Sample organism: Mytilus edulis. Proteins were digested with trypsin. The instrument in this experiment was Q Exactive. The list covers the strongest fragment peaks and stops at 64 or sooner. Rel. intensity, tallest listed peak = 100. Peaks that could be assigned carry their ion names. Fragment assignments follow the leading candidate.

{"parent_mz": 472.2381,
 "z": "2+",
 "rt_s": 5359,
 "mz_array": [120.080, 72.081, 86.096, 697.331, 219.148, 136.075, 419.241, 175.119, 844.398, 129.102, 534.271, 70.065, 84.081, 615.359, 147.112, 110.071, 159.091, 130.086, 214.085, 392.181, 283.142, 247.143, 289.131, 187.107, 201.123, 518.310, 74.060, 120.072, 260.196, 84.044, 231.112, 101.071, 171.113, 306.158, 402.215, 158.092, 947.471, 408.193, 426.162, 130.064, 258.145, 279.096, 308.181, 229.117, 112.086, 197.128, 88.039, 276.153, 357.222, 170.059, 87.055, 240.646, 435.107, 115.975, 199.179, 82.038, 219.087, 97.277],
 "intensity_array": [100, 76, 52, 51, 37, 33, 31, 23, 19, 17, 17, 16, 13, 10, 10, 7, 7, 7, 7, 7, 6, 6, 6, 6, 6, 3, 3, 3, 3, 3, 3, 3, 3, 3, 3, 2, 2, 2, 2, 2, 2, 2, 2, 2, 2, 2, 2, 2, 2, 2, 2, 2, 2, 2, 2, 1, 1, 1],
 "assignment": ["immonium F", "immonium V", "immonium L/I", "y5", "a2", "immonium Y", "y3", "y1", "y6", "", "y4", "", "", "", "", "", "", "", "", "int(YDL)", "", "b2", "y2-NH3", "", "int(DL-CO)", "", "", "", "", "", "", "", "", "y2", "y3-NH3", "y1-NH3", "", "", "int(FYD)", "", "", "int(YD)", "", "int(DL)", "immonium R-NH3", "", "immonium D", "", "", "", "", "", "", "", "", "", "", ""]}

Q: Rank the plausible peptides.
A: {"VFYDLMR": "almost certain, 99%"}

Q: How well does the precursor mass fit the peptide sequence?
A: The m/z calculates to 472.2389, so the error is -1.8 ppm.

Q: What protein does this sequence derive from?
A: RALA (MEDL_5912, A0A8S3Q2M6), residues 241 to 247.

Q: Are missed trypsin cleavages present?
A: None.

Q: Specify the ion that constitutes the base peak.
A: m/z 120.080 = immonium F; the immonium ion of phenylalanine.